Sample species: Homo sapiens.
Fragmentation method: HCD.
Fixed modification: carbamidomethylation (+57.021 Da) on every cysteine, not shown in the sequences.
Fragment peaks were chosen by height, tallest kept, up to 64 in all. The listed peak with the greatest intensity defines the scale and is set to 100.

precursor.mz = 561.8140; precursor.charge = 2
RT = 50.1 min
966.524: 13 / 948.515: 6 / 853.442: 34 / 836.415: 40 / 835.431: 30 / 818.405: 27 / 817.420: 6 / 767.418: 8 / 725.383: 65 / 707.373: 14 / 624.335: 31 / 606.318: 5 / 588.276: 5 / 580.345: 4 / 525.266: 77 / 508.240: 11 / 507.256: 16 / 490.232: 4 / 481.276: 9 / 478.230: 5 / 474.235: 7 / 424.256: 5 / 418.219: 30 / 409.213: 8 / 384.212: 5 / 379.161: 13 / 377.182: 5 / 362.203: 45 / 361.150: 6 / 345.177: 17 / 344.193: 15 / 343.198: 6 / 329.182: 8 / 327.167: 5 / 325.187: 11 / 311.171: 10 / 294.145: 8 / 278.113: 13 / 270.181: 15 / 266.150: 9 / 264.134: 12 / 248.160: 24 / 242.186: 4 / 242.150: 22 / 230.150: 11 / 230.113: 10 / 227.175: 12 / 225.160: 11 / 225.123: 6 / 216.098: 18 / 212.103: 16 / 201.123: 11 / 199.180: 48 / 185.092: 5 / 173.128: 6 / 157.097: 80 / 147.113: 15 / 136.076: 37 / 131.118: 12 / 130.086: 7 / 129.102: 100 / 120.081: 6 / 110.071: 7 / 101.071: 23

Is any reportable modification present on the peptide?
Yes, this peptide carries carbamylation on the N-terminus.

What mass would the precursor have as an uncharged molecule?
Evaluating 2 × (m/z − 1.00728) gives 1121.613 Da.

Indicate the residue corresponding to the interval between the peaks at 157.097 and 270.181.
Subtraction gives 113.084, which matches the residue mass of leucine or isoleucine (L/I) (113.084).

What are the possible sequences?
(+43.01)-LIQTVYNTK 0.99

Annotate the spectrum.
101.07: immonium Q, 129.10: a1, 130.09: y1-NH3, 136.08: immonium Y, 147.11: y1, 157.10: b1, 173.13: internal-TV-CO, 201.12: internal-TV, 212.10: internal-QT-H2O, 216.10: internal-NT, 230.11: internal-QT, 230.15: y2-H2O, 242.15: internal-IQ, 242.19: a2, 248.16: y2, 270.18: b2, 278.11: internal-YN, 311.17: internal-QTV-H2O, 325.19: internal-IQT-H2O, 329.18: internal-QTV, 343.20: internal-IQT, 344.19: y3-H2O, 345.18: y3-NH3, 361.15: internal-YNT-H2O, 362.20: y3, 377.18: internal-VYN, 379.16: internal-YNT, 418.22: y7-H2O^2+, 478.23: internal-TVYN, 481.28: b4-H2O, 507.26: y4-H2O, 508.24: y4-NH3, 525.27: y4, 580.35: b5-H2O, 606.32: y5-H2O, 624.34: y5, 707.37: y6-H2O, 725.38: y6, 835.43: y7-H2O, 836.42: y7-NH3, 853.44: y7, 948.52: y8-H2O, 966.52: y8

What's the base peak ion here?
m/z 129.102 represents a1, namely the first residue (L), charge 1+, minus CO.

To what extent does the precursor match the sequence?
Against the calculated m/z of 561.8113, the error is +4.8 ppm.

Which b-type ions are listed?
b1 and b2.